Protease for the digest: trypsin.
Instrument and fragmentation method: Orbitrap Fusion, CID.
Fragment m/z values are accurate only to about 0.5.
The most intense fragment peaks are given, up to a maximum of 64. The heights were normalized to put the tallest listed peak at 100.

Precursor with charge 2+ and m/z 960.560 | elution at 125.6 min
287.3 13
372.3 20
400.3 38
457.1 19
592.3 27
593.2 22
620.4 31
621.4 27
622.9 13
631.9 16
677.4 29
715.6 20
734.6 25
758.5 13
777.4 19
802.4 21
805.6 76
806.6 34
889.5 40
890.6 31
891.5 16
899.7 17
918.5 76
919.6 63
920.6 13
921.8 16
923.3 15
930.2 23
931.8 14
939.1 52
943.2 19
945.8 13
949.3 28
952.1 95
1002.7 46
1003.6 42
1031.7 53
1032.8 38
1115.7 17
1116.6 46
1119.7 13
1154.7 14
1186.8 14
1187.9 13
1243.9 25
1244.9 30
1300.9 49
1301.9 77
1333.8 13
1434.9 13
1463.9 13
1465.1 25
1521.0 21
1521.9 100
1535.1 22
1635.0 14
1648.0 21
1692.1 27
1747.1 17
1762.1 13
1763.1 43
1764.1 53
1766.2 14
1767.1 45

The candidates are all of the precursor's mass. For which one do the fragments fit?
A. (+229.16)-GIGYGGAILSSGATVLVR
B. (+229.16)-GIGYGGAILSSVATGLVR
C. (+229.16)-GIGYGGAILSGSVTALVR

Choice A, (+229.16)-GIGYGGAILSSGATVLVR.

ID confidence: very high
Ions assigned: [(805.6, "b7"), (918.5, "b8"), (1031.7, "b9"), (1300.9, "y14"), (1002.7, "y10"), (889.5, "y9"), (1032.8, "b9 13C"), (400.3, "b2"), (806.6, "b7 13C"), (620.4, "b4"), (677.4, "b5"), (734.6, "b6"), (1243.9, "y13"), (1521.0, "y16"), (802.4, "y8"), (715.6, "y7"), (372.3, "a2"), (777.4, "a7"), (1115.7, "y11"), (1186.8, "y12"), (1187.9, "y12 13C"), (287.3, "b1"), (1434.9, "b14"), (1333.8, "b13"), (1463.9, "y15")]